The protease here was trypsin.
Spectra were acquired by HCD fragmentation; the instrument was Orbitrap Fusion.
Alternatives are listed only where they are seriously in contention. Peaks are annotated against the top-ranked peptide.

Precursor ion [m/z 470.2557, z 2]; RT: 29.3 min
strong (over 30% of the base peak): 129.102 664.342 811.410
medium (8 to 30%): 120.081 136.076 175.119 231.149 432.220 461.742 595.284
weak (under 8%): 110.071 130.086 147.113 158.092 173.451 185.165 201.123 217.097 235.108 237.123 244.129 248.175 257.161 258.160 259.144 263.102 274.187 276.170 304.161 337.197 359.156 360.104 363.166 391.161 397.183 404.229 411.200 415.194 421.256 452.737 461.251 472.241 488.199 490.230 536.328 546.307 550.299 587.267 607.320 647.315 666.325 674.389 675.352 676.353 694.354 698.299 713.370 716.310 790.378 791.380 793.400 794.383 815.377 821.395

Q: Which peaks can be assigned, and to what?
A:
* 120.081 = F immonium
* 158.092 = y1-NH3
* 175.119 = y1
* 248.175 = a2
* 257.161 = y2-NH3
* 258.160 = b2-H2O
* 259.144 = b2-NH3
* 274.187 = y2
* 276.170 = b2
* 304.161 = y5++
* 391.161 = internal FGGE
* 404.229 = y3-NH3
* 421.256 = y3
* 461.251 = parent-H2O++
* 461.742 = parent-NH3++
* 550.299 = y4
* 607.320 = y5
* 647.315 = y6-NH3
* 664.342 = y6
* 666.325 = b6
* 793.400 = y7-H2O
* 794.383 = y7-NH3
* 811.410 = y7

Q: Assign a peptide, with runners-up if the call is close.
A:
* KFGGEFVR (99%)
Looks chimeric with: DLKDDEVYQER, charge 3, m/z 470.56; its peaks: y3 432.220, b4 472.241, b5 587.267, y4 595.284, y5 694.354, b6 716.310, b7 815.377